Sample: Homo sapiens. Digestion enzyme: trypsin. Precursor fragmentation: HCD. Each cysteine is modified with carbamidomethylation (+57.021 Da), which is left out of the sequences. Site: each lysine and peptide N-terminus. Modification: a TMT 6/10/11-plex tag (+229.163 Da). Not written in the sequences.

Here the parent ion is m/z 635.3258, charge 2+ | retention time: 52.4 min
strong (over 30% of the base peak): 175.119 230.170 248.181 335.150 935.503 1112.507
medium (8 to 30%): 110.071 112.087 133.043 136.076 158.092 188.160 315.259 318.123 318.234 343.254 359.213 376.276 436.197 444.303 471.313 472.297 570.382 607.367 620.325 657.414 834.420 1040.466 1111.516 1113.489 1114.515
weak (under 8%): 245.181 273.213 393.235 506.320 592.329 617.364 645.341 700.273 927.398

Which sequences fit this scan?
LQVSYDCR, 99%

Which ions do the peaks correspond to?
imm(R-NH3) at 112.09, imm(C(cam)) at 133.04, imm(Y) at 136.08, y1-NH3 at 158.09, y1 at 175.12, whole tag at 230.17, a1 at 315.26, y2-NH3 at 318.12, y2 at 335.15, b1 at 343.25, b2 at 471.31, b3 at 570.38, b4 at 657.41, y5 at 700.27, y7 at 927.40, b6 at 935.50